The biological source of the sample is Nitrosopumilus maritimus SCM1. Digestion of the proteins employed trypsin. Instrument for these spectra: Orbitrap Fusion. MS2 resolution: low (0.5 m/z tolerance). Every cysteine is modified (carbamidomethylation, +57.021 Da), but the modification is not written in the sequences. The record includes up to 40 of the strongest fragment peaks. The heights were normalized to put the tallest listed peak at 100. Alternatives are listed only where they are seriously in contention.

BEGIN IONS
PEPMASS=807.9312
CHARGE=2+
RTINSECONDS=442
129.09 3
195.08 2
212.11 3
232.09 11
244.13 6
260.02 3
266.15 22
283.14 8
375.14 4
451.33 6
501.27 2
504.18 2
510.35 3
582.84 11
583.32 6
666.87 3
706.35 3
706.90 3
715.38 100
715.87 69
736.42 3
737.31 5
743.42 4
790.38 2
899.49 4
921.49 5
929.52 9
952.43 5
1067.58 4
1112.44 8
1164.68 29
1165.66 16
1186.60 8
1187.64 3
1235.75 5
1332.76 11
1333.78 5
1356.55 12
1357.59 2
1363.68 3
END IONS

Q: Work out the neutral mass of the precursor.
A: Taking the proton mass 1.00728 off the m/z and then multiplying by 2 gives 1613.848 Da.

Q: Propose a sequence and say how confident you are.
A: {"NAPPAPPAPVSDEKPK": "firm"}

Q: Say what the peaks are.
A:
m/z 244.13: y2 +PK
m/z 501.27: y4 +EK
m/z 899.49: y8
m/z 1067.58: y10 +PA
m/z 1164.68: y11 +P
m/z 582.84: y11++
m/z 1235.75: y12 +A
m/z 1332.76: y13 +P
m/z 666.87: y13++
m/z 715.38: y14++ +P
m/z 283.14: b3 +NAP
m/z 451.33: b5 +PA
m/z 129.09: y1-H2O
m/z 952.43: y9-H2O
m/z 706.35: y14-H2O++
m/z 266.15: b3-NH3
m/z 1165.66: y11 iso1
m/z 1333.78: y13 iso1